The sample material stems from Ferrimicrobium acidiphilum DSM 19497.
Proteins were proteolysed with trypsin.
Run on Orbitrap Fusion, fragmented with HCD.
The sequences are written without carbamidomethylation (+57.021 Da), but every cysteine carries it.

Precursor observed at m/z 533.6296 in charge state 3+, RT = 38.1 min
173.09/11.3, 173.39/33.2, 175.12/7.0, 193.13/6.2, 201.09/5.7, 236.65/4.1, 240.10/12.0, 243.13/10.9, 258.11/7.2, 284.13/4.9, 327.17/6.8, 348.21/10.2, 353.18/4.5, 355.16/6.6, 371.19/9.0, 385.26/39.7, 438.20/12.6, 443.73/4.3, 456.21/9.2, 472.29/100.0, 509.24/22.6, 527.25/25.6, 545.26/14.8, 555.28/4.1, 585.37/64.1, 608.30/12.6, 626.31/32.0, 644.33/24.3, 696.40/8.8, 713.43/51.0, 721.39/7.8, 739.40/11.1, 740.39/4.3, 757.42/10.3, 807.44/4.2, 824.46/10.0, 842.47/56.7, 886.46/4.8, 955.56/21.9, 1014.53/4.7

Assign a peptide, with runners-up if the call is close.
EATATAVIEQLSPIR (99%)

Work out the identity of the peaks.
173.09 = a2; 175.12 = y1; 193.13 = y3^2; 201.09 = b2; 236.65 = y4^2; 240.10 = internal EQ-18; 243.13 = internal IE; 258.11 = internal EQ; 284.13 = b3-18; 348.21 = y6-18^2; 353.18 = internal IEQ-18; 355.16 = b4-18; 371.19 = internal IEQ; 385.26 = y3; 456.21 = b5-18; 472.29 = y4; 527.25 = b6-18; 545.26 = b6; 585.37 = y5; 626.31 = b7-18; 644.33 = b7; 696.40 = y6-17; 713.43 = y6; 739.40 = b8-18; 824.46 = y7-18; 842.47 = y7; 886.46 = b9; 955.56 = y8

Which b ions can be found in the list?
b2, b6, b7 and b9.

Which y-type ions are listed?
y1, y3, y4, y5, y6, y7 and y8.

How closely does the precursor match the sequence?
The calculated m/z equals 533.6298; accordingly, the error equals -0.4 ppm.

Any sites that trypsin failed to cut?
Zero.